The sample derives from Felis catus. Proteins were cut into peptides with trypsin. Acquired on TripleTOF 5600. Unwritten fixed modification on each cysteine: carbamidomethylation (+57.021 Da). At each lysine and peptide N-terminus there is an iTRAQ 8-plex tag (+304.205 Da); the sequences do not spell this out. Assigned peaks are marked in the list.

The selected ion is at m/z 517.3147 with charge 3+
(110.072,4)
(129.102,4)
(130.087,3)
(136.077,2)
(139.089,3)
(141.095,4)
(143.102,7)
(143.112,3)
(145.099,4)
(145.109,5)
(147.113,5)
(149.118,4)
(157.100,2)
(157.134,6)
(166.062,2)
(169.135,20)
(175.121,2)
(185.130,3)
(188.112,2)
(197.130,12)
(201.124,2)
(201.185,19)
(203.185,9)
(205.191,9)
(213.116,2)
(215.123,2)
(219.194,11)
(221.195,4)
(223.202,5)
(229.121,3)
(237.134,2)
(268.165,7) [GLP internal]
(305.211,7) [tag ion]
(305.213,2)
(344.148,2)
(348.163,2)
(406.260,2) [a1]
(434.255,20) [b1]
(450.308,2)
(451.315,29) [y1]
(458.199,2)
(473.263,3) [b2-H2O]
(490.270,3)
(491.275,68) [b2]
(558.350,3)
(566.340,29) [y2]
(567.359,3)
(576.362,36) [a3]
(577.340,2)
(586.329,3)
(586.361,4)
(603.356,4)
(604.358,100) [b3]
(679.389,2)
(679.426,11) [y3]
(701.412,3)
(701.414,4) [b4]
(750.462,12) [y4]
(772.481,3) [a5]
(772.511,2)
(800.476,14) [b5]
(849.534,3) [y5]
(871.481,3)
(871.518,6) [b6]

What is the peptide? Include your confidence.
EGLPVALDK
Estimated confidence: 99%
Lower-ranked matches: none

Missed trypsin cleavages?
No missed sites.

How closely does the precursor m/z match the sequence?
The calculated m/z comes out at 517.3185, for an error of -7.3 ppm.

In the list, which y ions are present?
y1, y2, y3, y4 and y5.